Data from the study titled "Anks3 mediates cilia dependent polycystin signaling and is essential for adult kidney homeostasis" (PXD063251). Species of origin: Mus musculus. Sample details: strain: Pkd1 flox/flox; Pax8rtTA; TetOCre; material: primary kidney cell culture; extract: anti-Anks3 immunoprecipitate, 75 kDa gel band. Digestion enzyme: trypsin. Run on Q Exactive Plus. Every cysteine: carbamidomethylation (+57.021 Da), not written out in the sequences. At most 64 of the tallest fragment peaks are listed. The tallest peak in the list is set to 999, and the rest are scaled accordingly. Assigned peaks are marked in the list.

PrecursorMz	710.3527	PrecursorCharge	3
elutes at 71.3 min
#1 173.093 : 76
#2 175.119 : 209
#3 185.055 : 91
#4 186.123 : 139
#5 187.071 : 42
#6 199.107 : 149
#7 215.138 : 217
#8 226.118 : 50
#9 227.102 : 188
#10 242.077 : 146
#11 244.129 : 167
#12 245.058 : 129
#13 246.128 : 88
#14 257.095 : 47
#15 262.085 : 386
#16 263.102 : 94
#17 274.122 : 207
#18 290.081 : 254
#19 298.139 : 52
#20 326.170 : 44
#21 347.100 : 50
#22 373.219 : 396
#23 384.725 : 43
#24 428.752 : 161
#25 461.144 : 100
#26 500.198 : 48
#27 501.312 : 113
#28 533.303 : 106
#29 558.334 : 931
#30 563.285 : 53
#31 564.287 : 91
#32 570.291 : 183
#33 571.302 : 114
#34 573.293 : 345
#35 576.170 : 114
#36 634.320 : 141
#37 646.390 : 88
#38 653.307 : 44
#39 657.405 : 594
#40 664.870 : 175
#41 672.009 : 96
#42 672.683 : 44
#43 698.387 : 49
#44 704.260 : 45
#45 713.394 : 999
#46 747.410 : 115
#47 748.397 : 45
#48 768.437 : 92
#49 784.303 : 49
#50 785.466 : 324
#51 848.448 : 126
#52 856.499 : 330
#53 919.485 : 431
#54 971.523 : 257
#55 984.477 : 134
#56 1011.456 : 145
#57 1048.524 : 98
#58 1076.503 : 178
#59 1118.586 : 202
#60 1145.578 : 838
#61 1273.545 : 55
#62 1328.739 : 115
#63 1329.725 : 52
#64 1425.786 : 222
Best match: no reliable match
Measured neutral mass: 2128.036 Da